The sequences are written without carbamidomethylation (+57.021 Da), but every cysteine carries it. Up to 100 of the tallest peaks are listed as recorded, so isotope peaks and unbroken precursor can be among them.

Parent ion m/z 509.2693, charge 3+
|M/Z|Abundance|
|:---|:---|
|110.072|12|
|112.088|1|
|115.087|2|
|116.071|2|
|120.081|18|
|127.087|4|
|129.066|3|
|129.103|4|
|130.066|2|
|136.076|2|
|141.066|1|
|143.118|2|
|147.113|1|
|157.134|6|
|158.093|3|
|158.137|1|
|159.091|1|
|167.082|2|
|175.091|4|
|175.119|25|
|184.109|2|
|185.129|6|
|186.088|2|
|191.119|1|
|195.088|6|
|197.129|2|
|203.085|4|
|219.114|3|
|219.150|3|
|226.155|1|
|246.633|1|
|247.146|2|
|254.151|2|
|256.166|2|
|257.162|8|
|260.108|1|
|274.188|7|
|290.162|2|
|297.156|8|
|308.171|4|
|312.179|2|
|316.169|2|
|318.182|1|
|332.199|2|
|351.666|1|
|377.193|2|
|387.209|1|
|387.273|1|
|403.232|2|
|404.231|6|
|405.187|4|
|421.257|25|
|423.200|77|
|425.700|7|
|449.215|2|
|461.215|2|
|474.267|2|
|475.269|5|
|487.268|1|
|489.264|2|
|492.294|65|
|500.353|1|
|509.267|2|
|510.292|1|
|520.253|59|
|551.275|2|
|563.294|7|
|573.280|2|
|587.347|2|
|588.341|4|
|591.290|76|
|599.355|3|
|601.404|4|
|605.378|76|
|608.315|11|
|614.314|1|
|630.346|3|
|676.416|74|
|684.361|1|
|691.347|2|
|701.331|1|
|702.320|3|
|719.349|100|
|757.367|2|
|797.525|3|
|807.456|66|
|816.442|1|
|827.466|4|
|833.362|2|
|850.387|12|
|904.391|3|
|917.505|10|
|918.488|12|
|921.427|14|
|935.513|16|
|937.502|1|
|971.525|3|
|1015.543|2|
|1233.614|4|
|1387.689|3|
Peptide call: HGLDPAQMALAFVR (99%)
PTMs: none; Bond coverage: 12 of 13
Peak identities: {"110.07": "immonium H", "112.09": "immonium R-NH3", "120.08": "immonium F", "157.13": "int AL-CO", "158.09": "y1-NH3", "158.14": "int AL-CO M+1", "175.09": "int MA-CO", "175.12": "y1", "185.13": "int AL", "191.12": "int AF-CO", "195.09": "b2", "203.09": "int MA", "219.11": "int AF", "219.15": "int FV-CO", "247.15": "int FV", "256.17": "int ALA", "257.16": "y2-NH3", "260.11": "int QM", "274.19": "y2", "290.16": "b3-H2O", "297.16": "int PAQ", "308.17": "b3", "316.17": "int MAL", "318.18": "int AFV", "332.20": "int LAF", "351.67": "b7-NH3^2", "387.21": "int MALA", "403.23": "int ALAF", "404.23": "y7^2", "405.19": "b4-H2O", "421.26": "y3", "423.20": "b4", "425.70": "b8^2", "461.22": "b9^2", "475.27": "y4-NH3", "492.29": "y4", "520.25": "b5", "563.29": "a6", "573.28": "b6-H2O", "591.29": "b6", "605.38": "y5", "676.42": "y6", "701.33": "b7-H2O", "702.32": "b7-NH3", "719.35": "b7", "807.46": "y7", "833.36": "b8-NH3", "850.39": "b8", "918.49": "y8-NH3", "921.43": "b9", "935.51": "y8"}

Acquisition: The sample was prepared from Enterobacter cloacae. Conditions of this sample: strain: ATCC 23355; material: cell lysate; extract: streptavidin enrichment of click-labelled proteins. Peptides were produced with trypsin as the protease. The spectra were recorded on Q Exactive Plus. Peaks come from MaxQuant's processed lists, in which most multiply charged fragments are given as 1+.